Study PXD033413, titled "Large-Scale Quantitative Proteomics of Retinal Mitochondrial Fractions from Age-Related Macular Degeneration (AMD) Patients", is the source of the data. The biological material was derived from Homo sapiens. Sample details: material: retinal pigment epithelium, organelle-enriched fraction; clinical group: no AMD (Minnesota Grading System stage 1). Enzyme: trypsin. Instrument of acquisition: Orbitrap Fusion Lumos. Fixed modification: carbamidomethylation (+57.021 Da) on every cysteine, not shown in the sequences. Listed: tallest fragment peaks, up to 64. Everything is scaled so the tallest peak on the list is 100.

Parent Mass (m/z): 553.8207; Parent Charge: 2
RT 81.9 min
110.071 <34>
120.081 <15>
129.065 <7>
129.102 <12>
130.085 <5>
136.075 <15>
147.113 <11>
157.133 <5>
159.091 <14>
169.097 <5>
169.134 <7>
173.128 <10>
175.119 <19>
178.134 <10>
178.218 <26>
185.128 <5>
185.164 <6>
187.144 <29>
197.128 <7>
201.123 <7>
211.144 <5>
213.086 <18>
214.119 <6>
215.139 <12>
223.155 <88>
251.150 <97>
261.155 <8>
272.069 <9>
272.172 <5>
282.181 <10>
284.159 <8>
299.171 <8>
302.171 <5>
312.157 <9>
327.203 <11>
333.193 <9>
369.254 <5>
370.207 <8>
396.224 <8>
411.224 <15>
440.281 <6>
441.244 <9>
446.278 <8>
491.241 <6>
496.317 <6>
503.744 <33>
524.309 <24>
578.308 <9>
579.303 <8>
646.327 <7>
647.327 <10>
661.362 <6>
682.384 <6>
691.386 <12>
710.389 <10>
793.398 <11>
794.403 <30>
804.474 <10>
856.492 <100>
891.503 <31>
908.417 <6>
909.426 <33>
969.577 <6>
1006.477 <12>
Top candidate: HLPALELWK
Estimated confidence: 99%
Elemental formula: C54H83N13O12
Precursor error: -1.4 ppm
Bond coverage: 5 of 8
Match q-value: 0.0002
Species: Homo sapiens
Observed mass: 1105.627 Da
Residues whose order the peaks leave open: P3-E6
Fragment assignments: 147.113 y1 | 333.193 y2 | 446.278 y3 | 856.492 y7 | 969.577 y8 | 251.150 b2 | 661.362 b6 | 129.102 y1-H2O | 130.085 y1-NH3 | 223.155 a2 | 282.181 int. LPA | 411.224 int. PALE | 524.309 int. PALEL | 710.389 int. PALELW | 110.071 imm. H | 159.091 imm. W